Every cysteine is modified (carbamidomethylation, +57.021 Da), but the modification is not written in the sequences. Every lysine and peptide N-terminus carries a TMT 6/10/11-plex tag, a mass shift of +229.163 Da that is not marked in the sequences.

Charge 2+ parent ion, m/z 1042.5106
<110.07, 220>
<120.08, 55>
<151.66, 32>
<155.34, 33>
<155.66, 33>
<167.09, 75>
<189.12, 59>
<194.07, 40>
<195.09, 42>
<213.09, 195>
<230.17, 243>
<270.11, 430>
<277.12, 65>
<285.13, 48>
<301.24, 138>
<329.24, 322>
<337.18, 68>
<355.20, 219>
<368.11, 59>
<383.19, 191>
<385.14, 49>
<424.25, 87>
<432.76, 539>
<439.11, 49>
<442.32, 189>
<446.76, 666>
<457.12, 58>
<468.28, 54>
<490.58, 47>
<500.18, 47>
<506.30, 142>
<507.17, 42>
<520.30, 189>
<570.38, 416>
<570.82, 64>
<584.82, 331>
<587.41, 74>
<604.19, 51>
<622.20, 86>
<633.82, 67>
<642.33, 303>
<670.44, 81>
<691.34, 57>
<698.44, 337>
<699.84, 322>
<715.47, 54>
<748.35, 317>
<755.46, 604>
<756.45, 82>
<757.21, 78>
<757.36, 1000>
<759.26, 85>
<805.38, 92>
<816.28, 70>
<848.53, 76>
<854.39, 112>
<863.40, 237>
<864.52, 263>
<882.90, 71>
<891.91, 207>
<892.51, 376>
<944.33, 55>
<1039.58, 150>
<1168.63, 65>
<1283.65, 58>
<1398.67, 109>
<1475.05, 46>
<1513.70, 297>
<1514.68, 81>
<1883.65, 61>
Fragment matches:
189.12,y2 +LG
329.24,b1 +V
442.32,b2 +L
570.38,b3 +Q
698.44,b4 +Q
755.46,b5 +G
892.51,b6 +H
1039.58,b7 +F
1168.63,b8 +E
584.82,b8(2+)
1283.65,b9 +D
642.33,b9(2+)
1398.67,b10 +D
699.84,b10(2+)
1513.70,b11 +D
757.36,b11(2+)
863.40,b13(2+) +PD
891.91,b14(2+) +G
633.82,b9-17(2+)
691.34,b10-17(2+)
748.35,b11-18(2+)
854.39,b13-18(2+)
882.90,b14-18(2+)
301.24,a1
864.52,a6
167.09,GH-28 internal
195.09,GH internal
213.09,DP internal
270.11,PDG internal
277.12,FE internal
285.13,HF internal
383.19,PDGL internal
385.14,DPDG internal
507.17,FEDD internal
110.07,imm H
120.08,imm F
230.17,intact tag
Sequences that fit:
  VLQQGHFEDDDPDGLLG: 0.99
Mods: only the fixed ones | Mass error: +0.3 ppm | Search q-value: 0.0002 | From protein: Sterile alpha motif domain-containing protein 1 (Samd1, D3YXK1) | Measured neutral mass: 2083.007 Da | Residues the ladder does not order: P12-D13, L16-G17

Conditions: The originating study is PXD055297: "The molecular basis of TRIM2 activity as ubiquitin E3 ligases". Species listed for the study: Homo sapiens and Mus musculus. Sample details: method: TMT isobaric labelling, high pH reversed-phase fractionation, nanoLC-MS/MS DDA; fraction: fraction 7. Protease: trypsin. Fragmentation by HCD.